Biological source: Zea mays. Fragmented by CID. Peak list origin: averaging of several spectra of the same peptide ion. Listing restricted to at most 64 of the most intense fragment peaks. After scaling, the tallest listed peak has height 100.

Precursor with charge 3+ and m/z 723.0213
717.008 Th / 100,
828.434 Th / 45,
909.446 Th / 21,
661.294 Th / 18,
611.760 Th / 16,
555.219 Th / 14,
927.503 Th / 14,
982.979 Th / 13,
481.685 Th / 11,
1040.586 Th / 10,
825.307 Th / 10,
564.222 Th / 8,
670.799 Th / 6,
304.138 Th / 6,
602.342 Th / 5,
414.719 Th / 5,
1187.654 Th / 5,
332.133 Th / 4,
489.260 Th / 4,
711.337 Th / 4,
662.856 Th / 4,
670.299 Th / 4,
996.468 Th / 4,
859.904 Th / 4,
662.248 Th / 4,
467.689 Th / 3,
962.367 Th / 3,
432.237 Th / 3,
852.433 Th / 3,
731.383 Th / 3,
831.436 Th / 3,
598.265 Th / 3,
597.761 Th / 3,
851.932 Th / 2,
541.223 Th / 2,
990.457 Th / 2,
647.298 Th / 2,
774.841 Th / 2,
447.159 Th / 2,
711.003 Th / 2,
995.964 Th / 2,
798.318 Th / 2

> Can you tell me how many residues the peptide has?
Residues: 18.

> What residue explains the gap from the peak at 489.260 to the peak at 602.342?
Gap 113.082: leucine or isoleucine (L/I), residue mass 113.084.

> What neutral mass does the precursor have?
Result 2166.042 Da; calc: (m/z − 1.00728) × 3.

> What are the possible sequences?
W[Oxidation]FDTNYHFIVPELGPSTK, 0.99

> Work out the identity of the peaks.
| m/z | ion |
|---|---|
| 432.237 | y4 |
| 489.260 | y5 +G |
| 602.342 | y6 +L |
| 731.383 | y7 +E |
| 828.434 | y8 +P |
| 414.719 | y8 2+ |
| 927.503 | y9 +V |
| 1040.586 | y10 +I |
| 1187.654 | y11 +F |
| 662.856 | y12 2+ +H |
| 851.932 | y15 2+ +TNY |
| 909.446 | y16 2+ +D |
| 982.979 | y17 2+ +F |
| 564.222 | b8 2+ |
| 670.299 | b10 2+ +IV |
| 332.133 | b2-H2O |
| 447.159 | b3-H2O |
| 662.248 | b5-H2O |
| 825.307 | b6-H2O |
| 962.367 | b7-H2O |
| 481.685 | b7-H2O 2+ |
| 555.219 | b8-H2O 2+ |
| 611.760 | b9-H2O 2+ |
| 661.294 | b10-H2O 2+ |
| 717.008 | precursor-H2O 3+ |
| 670.799 | b10 2+ isotope |
| 852.433 | y15 2+ isotope |

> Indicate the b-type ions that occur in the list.
b8 and b10.

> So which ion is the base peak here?
It is precursor-H2O 3+ at m/z 717.008: the whole peptide after loss of water.